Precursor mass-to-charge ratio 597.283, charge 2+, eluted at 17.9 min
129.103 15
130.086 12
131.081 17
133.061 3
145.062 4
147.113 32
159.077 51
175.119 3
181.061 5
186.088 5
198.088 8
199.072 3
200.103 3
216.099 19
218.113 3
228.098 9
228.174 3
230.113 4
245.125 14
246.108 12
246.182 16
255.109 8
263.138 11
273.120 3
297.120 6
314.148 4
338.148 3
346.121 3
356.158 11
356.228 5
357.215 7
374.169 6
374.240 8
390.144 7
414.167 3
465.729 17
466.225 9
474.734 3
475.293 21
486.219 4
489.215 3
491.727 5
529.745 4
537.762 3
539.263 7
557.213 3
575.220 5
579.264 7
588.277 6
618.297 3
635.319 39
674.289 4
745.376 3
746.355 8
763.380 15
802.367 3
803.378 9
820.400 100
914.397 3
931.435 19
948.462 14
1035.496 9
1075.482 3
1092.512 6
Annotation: {"820.400": "y7", "159.077": "b2", "635.319": "y5", "147.113": "y1", "475.293": "y4", "931.435": "y8-NH3", "216.099": "internal-SQ", "131.081": "a2", "465.729": "y8-H2O++", "246.182": "y2", "763.380": "y6", "129.103": "y1-H2O", "948.462": "y8", "246.108": "b3", "130.086": "y1-NH3", "356.158": "b4-H2O", "1035.496": "y9", "466.225": "y8-NH3++", "228.098": "b3-H2O", "803.378": "y7-NH3", "746.355": "y6-NH3", "255.109": "internal-GSQ-H2O", "374.240": "y3", "198.088": "internal-SQ-H2O", "390.144": "internal-QC[+57.0215]T", "357.215": "y3-NH3", "588.277": "precursor-H2O++", "1092.512": "y10", "374.169": "b4", "356.228": "y3-H2O", "186.088": "internal-QG", "145.062": "internal-GS", "314.148": "internal-QGQ", "230.113": "internal-TQ", "273.120": "internal-GSQ", "414.167": "b5-NH3", "489.215": "internal-C[+57.0215]TQV", "474.734": "y8++", "745.376": "y6-H2O", "218.113": "a3", "618.297": "y5-NH3", "346.121": "internal-GQC[+57.0215]", "1075.482": "y10-NH3"}
Ranked matches: {"TGSQGQC[+57.0215]TQVK": 0.99}
Monoisotopic mass: 1192.5506 Da | Explained intensity: 85% | Bond coverage: 10 of 10 | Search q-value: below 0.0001 | Neutral mass: 1192.551 Da | Order not fixed by the main ion series: none

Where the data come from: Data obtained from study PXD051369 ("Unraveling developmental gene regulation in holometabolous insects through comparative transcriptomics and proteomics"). Sample: Bombyx mori. Conditions of this sample: material: whole animal; time: pupa, day 3 post-pupation; stage: pupa. Digestion protease: trypsin. Peptides were fragmented with HCD and the spectra were recorded on Orbitrap Exploris 480.